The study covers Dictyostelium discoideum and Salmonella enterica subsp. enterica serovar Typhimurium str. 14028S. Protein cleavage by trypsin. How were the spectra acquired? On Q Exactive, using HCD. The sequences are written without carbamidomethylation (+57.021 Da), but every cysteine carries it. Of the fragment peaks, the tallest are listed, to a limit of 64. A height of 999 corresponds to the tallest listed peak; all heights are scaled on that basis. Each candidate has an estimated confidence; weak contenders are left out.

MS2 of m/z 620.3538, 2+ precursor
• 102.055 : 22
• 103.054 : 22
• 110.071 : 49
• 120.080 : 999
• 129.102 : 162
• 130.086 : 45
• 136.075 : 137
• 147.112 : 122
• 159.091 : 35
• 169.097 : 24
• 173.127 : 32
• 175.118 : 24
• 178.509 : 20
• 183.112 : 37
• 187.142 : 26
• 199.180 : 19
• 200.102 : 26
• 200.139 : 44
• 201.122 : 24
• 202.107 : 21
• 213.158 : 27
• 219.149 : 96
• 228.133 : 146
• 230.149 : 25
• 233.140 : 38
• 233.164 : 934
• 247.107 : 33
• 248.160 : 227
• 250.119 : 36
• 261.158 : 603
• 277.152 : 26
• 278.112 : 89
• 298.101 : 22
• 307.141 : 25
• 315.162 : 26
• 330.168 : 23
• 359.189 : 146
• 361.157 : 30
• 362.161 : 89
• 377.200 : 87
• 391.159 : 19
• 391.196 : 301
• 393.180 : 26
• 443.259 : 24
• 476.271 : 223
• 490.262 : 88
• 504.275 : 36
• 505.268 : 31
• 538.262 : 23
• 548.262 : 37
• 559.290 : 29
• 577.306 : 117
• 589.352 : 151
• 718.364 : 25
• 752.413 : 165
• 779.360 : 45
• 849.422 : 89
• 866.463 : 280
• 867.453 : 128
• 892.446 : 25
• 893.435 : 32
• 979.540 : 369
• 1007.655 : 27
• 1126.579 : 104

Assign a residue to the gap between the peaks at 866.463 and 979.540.
The separation is 113.077, consistent with leucine or isoleucine (L/I) at residue mass 113.084.

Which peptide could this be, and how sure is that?
LFINYLVETK
Conf.: 99%

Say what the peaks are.
m/z 120.080: imm. F
m/z 233.164: a2
m/z 261.158: b2
m/z 979.540: y8
m/z 391.196: INY internal
m/z 866.463: y7
m/z 248.160: y2
m/z 476.271: y4
m/z 752.413: y6
m/z 129.102: y1-H2O
m/z 589.352: y5
m/z 228.133: IN internal
m/z 359.189: y3-H2O
m/z 136.075: imm. Y
m/z 147.112: y1
m/z 849.422: y7-NH3
m/z 278.112: NY internal
m/z 490.262: NYLV internal
m/z 377.200: y3
m/z 130.086: y1-NH3
m/z 200.139: IN-CO internal
m/z 504.275: INYL internal
m/z 250.119: NY-CO internal
m/z 213.158: LV internal
m/z 277.152: YL internal
m/z 230.149: y2-H2O
m/z 538.262: FINY internal
m/z 102.055: imm. E